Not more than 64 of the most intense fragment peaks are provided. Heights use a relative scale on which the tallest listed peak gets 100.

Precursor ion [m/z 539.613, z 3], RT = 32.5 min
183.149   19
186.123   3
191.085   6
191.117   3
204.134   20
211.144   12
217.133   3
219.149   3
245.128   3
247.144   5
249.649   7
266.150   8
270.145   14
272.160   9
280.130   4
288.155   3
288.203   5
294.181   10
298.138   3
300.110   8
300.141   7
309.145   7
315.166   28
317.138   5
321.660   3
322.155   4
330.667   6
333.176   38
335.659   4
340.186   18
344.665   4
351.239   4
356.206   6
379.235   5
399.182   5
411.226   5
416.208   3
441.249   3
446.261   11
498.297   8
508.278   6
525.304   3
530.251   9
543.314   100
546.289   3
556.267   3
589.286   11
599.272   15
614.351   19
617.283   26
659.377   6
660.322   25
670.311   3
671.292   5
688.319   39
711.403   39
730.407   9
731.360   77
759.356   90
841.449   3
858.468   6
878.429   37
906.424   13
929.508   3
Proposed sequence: C[+57.0215]RVNSAAFPAPIEK[+57.0215] (moderate, 65%) / C[+57.0215]RVNSAAFPAPIE[+57.0215]K (very weak, 5%)
The doubt is over which residue is modified.
Neutral mass: 1615.817 Da
Assigned peaks (top candidate): 183.149 [int. PI-CO] | 186.123 [y(1)-H2O] | 204.134 [y(1)] | 211.144 [int. PI] | 217.133 [int. FP-CO] | 245.128 [int. FP] | 266.150 [int. PAP] | 272.160 [y(4)^2] | 300.110 [b(2)-NH3] | 300.141 [b(5)-H2O^2] | 309.145 [b(5)^2] | 315.166 [y(2)-H2O] | 317.138 [b(2)] | 333.176 [y(2)] | 335.659 [b(6)-H2O^2] | 340.186 [int. PIE] | 344.665 [b(6)^2] | 356.206 [y(6)^2] | 379.235 [int. PAPI] | 399.182 [b(3)-NH3] | 411.226 [int. APIE] | 416.208 [b(3)] | 446.261 [y(3)] | 508.278 [int. PAPIE] | 525.304 [y(4)-H2O] | 530.251 [b(4)] | 543.314 [y(4)] | 589.286 [a(5)] | 599.272 [b(5)-H2O] | 614.351 [y(5)] | 617.283 [b(5)] | 660.322 [a(6)] | 670.311 [b(6)-H2O] | 671.292 [b(6)-NH3] | 688.319 [b(6)] | 711.403 [y(6)] | 731.360 [a(7)] | 759.356 [b(7)] | 841.449 [y(7)-NH3] | 858.468 [y(7)] | 878.429 [a(8)] | 906.424 [b(8)] | 929.508 [y(8)]

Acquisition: The proteins underwent trypsin digestion. Measured on Q Exactive (HCD).